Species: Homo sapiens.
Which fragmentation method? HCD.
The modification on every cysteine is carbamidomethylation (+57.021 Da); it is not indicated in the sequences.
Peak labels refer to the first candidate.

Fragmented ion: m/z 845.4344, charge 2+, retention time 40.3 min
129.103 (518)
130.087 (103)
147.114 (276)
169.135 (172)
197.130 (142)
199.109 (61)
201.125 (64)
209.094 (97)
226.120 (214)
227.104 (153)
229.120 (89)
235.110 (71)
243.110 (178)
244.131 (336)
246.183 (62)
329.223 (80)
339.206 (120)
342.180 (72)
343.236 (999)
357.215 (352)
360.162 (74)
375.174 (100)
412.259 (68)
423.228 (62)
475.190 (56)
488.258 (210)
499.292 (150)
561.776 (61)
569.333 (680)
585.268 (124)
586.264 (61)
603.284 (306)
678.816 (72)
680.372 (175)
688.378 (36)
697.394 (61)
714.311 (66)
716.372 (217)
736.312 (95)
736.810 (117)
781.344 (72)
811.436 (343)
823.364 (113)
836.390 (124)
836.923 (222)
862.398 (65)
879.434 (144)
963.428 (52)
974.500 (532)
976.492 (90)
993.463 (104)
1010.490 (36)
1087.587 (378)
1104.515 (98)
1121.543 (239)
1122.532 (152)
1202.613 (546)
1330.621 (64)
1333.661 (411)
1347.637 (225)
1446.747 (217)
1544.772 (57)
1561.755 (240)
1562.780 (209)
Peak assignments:
129.103 → y1-H2O
130.087 → y1-NH3
147.114 → y1
169.135 → internal-PV-CO
197.130 → internal-PV
201.125 → internal-DI-CO
226.120 → b2-H2O
227.104 → b2-NH3
229.120 → internal-DI
243.110 → internal-NQ
244.131 → b2
246.183 → y2
329.223 → a3
339.206 → b3-H2O
343.236 → y3
357.215 → b3
360.162 → internal-DIM
423.228 → internal-PEPV
475.190 → internal-DIMD
488.258 → b4
569.333 → y5
585.268 → b5-H2O
586.264 → b5-NH3
603.284 → b5
680.372 → y6-NH3
688.378 → a6
697.394 → y6
716.372 → b6
811.436 → y7
836.923 → precursor-NH3++
879.434 → b7
974.500 → y8
1087.587 → y9
1104.515 → b9-NH3
1121.543 → b9
1202.613 → y10
1333.661 → y11
1347.637 → b11
1446.747 → y12
1561.755 → y13
Hits:
- KDIMDLYNQPEPVK - very high, 99%
Elemental formula: C75H120N18O24S
Error: +5.8 ppm
Share of listed intensity explained: 81%
From protein: Interleukin-36 alpha (IL36A, Q9UHA7)
Residues: 90-103
Taxon: Homo sapiens
Order not shown by the fragments: P10-E11